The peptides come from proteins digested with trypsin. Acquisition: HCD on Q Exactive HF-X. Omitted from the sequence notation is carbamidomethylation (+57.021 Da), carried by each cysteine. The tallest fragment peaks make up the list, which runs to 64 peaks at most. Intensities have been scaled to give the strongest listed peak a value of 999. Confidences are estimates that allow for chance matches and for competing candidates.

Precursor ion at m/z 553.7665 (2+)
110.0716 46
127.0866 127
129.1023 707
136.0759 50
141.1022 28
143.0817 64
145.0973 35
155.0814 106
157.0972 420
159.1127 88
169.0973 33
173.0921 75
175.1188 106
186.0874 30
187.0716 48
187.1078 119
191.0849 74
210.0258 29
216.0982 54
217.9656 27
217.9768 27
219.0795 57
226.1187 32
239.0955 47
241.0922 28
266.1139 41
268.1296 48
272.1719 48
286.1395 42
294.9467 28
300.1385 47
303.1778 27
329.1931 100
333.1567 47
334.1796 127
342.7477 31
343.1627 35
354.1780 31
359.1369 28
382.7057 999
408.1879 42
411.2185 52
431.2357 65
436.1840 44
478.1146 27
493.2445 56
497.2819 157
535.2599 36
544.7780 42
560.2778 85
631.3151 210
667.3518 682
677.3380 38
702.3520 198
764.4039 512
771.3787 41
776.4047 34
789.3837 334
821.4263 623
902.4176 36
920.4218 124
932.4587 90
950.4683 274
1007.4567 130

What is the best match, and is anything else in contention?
{"VSMSAAEQQR": "99%"}

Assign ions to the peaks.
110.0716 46 ?
127.0866 127 ?
129.1023 707 ?
136.0759 50 ?
141.1022 28 ?
143.0817 64 ?
145.0973 35 ?
155.0814 106 ?
157.0972 420 ?
159.1127 88 a2
169.0973 33 b2-H2O
173.0921 75 ?
175.1188 106 y1
186.0874 30 ?
187.0716 48 ?
187.1078 119 b2
191.0849 74 ?
210.0258 29 ?
216.0982 54 ?
217.9656 27 ?
217.9768 27 ?
219.0795 57 ?
226.1187 32 ?
239.0955 47 ?
241.0922 28 ?
266.1139 41 ?
268.1296 48 ?
272.1719 48 ?
286.1395 42 ?
294.9467 28 ?
300.1385 47 b3-H2O
303.1778 27 y2
329.1931 100 ?
333.1567 47 ?
334.1796 127 ?
342.7477 31 ?
343.1627 35 y6-NH3 2+
354.1780 31 ?
359.1369 28 ?
382.7057 999 ?
408.1879 42 ?
411.2185 52 ?
431.2357 65 y3
436.1840 44 ?
478.1146 27 ?
493.2445 56 ?
497.2819 157 ?
535.2599 36 ?
544.7780 42 ?
560.2778 85 y4
631.3151 210 y5
667.3518 682 ?
677.3380 38 ?
702.3520 198 y6
764.4039 512 ?
771.3787 41 y7-H2O
776.4047 34 ?
789.3837 334 y7
821.4263 623 ?
902.4176 36 y8-H2O
920.4218 124 y8
932.4587 90 ?
950.4683 274 ?
1007.4567 130 y9